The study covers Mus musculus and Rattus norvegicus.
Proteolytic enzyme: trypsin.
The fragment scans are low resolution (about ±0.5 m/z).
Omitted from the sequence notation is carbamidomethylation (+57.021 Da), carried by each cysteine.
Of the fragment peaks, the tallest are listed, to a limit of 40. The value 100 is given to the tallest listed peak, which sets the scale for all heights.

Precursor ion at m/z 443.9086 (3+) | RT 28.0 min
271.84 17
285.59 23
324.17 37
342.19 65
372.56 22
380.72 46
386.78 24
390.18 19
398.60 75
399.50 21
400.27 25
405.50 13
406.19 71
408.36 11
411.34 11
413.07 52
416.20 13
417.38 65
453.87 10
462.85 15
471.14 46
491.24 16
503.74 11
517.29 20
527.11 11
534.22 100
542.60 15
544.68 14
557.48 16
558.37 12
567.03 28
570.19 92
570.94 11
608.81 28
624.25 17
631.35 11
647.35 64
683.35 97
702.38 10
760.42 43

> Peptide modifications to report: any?
None to report.

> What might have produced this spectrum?
RGQEVLLQGSDK
Confidence in the match: 99%
Runners-up: none found

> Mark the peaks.
y5 (534.22); b6 (683.35); b5 (570.19); b7++ (398.60); y4 (406.19); b3 or b6++ (342.19); y6 (647.35); y7++ (380.72); b4 (471.14); y7 (760.42); y6++ or b3-H2O (324.17); b5++ (285.59); b9++ (491.24); b8++ (462.85); b8-H2O++ (453.87)